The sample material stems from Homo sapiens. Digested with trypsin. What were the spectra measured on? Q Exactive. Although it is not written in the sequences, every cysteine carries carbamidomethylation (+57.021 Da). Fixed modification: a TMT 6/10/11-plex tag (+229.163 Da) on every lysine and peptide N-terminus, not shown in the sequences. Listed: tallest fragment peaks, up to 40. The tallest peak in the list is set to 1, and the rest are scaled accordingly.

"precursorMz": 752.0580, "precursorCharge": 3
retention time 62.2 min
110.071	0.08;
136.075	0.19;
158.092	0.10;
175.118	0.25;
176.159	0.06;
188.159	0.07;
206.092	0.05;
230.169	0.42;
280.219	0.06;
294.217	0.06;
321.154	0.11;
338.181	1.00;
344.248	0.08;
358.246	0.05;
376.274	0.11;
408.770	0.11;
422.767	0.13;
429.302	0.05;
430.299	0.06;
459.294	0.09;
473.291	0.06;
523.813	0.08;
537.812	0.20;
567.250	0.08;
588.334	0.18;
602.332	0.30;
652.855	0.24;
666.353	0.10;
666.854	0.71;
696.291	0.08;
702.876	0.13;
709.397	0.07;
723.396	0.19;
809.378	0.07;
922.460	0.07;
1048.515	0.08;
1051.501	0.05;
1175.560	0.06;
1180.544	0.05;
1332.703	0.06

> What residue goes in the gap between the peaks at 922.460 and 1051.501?
The peaks are 129.041 apart, matching glutamate (E) with residue mass 129.043.

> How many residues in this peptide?
Its length is 14 residues.

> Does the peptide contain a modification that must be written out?
Negative.

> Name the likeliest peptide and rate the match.
KQETEEELIENDYR, 0.99

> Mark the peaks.
338.181: y2 | 666.854: b7(2+) | 230.169: tag ion | 602.332: b6(2+) | 175.118: y1 | 537.812: b5(2+) | 723.396: b8(2+) | 136.075: Y immonium | 422.767: b3(2+) | 321.154: y2-17 | 158.092: y1-17 | 696.291: y5 | 567.250: y4 | 922.460: y7 | 809.378: y6 | 473.291: b4(2+) | 1332.703: b7 | 294.217: b1(2+) | 1051.501: y8 | 1180.544: y9 | 358.246: b2(2+)

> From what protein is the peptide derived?
Coiled-coil domain-containing protein 138 (CCDC138, Q96M89), residues 102 to 115.